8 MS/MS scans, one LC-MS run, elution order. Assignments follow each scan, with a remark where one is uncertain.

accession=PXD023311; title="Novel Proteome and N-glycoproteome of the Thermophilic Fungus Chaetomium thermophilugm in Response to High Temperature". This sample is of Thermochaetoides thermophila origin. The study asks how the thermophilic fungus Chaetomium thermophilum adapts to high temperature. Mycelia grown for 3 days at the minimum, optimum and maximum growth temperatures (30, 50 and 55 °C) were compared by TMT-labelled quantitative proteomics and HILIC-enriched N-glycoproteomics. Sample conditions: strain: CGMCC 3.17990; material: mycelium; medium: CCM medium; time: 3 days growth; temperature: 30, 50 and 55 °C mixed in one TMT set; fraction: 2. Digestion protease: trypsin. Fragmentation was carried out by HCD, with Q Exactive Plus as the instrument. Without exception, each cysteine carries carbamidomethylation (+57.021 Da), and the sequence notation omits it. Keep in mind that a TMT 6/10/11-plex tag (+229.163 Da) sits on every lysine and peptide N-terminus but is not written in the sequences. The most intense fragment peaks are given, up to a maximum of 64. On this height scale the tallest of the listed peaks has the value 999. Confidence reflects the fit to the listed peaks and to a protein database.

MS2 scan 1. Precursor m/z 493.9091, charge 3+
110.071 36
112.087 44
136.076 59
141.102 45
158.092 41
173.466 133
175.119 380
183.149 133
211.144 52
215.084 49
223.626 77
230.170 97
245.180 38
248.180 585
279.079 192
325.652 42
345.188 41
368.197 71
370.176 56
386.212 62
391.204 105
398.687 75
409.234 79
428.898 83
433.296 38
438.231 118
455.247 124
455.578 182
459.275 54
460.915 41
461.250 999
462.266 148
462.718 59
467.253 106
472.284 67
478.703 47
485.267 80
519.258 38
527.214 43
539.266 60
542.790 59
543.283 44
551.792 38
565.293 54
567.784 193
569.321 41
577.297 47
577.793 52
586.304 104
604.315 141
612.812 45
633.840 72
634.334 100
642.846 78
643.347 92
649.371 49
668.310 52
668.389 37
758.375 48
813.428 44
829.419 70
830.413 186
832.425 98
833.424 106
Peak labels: -
Proposed sequence: unassigned

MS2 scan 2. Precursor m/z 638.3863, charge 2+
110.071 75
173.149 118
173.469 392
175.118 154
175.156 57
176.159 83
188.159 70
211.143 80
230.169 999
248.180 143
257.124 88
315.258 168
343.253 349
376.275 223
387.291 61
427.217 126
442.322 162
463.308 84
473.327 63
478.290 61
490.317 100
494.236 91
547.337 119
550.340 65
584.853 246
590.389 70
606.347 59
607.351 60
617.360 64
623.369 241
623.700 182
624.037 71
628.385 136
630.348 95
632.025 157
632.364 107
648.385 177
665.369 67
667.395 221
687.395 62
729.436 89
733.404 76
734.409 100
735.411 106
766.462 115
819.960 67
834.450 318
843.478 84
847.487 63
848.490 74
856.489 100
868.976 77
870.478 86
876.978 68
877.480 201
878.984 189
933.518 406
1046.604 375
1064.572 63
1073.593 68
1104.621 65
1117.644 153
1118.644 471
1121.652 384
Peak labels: -
Proposed sequence: no confident match

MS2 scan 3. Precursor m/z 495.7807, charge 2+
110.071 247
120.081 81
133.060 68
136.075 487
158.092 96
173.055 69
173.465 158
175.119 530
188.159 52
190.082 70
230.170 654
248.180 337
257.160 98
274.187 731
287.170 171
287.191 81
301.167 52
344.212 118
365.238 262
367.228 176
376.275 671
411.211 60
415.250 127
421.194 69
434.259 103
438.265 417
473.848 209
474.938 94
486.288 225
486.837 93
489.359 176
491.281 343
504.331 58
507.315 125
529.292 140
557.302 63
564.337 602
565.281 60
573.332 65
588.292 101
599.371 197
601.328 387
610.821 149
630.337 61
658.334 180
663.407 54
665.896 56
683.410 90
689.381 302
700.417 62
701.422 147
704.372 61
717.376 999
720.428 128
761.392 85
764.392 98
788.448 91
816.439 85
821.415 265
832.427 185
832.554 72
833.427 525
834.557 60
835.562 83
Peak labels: 175.119 (y1 +R) | 274.187 (y2 +V) | 557.302 (y5 +GPE) | 704.372 (y6 +F) | 287.191 (b1 +G) | 434.259 (b2 +F) | 491.281 (b3 +G) | 717.376 (b5 +PE) | 816.439 (b6 +V) | 158.092 (y1-NH3) | 257.160 (y2-NH3) | 689.381 (a5) | 788.448 (a6) | 120.081 (imm(F)) | 230.170 (tag ion)
Proposed sequence: GFGPEVR (prob. 45%) or another sequence or form (prob. 55%)

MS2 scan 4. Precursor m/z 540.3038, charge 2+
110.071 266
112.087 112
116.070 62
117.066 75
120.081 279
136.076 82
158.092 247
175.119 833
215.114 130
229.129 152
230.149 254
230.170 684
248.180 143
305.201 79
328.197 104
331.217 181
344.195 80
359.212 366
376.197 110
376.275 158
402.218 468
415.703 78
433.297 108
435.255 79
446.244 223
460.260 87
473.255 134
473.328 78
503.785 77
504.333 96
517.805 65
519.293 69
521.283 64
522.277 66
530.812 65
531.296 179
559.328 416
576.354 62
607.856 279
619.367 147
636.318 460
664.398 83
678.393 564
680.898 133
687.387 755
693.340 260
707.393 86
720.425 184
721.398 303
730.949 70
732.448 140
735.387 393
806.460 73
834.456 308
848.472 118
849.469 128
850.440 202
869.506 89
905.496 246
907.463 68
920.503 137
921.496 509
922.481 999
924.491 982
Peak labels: 175.119 (y1 +R) | 521.283 (y4 +QFA) | 721.398 (y6 +SI) | 359.212 (b1 +E) | 446.244 (b2 +S) | 559.328 (b3 +I) | 687.387 (b4 +Q) | 834.456 (b5 +F) | 905.496 (b6 +A) | 158.092 (y1-NH3) | 229.129 (y2-NH3) | 376.197 (y3-NH3) | 331.217 (a1) | 806.460 (a5) | 531.296 (prec-H2O(2+)) | 112.087 (imm(R-NH3)) | 120.081 (imm(F)) | 230.170 (tag ion)
Proposed sequence: ESIQFAR (prob. 80%) or another sequence or form (prob. 20%)

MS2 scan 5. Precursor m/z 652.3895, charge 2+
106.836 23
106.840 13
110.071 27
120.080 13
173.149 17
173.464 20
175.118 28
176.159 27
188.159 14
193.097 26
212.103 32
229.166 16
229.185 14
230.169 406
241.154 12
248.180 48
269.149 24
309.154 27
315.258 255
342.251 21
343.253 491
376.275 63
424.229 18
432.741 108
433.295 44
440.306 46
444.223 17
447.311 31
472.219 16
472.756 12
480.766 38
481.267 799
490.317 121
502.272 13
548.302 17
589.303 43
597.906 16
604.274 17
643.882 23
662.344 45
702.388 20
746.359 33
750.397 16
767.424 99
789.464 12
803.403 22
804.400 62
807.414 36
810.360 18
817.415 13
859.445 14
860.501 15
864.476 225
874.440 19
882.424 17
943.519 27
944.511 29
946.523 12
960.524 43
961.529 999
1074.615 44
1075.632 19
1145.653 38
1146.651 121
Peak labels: 376.275 (y1 +K) | 433.295 (y2 +G) | 490.317 (y3 +G) | 767.424 (y5 +NY) | 864.476 (y6 +P) | 432.741 (y6(2+)) | 961.529 (y7 +P) | 481.267 (y7(2+)) | 343.253 (b1 +L) | 440.306 (b2 +P) | 750.397 (y5-NH3) | 424.229 (y6-NH3(2+)) | 472.756 (y7-NH3(2+)) | 315.258 (a1) | 643.882 (prec-NH3(2+)) | 212.103 (int PN) | 309.154 (int PPN) | 472.219 (int PPNY) | 230.169 (tag ion)
Proposed sequence: LPPNYGGK (prob. 90%)
Bond coverage: 6 of 7

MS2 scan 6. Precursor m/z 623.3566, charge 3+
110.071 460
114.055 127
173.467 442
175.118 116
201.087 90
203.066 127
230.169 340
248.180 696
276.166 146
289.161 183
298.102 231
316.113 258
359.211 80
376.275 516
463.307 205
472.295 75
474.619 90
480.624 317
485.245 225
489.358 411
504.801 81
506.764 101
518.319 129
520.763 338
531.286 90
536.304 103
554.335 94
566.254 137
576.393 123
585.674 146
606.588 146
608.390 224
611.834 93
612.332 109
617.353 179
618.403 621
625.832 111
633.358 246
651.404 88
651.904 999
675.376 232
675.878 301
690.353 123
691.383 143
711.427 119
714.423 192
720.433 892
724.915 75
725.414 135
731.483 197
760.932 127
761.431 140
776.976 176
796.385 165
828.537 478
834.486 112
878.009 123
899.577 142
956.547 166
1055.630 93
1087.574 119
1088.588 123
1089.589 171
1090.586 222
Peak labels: -
Proposed sequence: no confident match

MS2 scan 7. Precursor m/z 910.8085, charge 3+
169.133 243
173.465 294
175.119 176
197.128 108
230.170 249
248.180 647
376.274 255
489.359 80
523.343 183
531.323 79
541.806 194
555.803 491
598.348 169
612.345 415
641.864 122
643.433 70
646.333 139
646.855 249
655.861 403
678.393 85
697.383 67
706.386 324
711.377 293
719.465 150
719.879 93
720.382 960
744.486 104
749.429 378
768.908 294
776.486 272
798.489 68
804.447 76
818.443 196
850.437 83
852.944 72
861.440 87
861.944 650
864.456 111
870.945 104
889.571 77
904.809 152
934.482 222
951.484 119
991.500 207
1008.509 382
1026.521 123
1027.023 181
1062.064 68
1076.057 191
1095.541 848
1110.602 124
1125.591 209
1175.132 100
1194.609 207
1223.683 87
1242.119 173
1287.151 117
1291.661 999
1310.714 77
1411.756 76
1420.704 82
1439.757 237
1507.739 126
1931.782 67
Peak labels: -
Proposed sequence: no reliable match

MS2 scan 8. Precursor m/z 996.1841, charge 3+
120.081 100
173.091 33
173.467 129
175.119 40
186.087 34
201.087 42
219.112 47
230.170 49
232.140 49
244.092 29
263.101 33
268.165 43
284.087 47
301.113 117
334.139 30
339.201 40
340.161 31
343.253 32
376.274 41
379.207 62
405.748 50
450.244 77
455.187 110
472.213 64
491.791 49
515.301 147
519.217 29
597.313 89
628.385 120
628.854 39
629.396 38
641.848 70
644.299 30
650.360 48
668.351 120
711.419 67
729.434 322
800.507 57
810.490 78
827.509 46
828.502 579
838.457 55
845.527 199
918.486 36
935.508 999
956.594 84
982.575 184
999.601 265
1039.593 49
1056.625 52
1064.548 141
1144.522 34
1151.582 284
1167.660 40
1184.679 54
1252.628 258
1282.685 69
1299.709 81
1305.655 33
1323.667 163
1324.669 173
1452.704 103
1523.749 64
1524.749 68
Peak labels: -
Proposed sequence: unassigned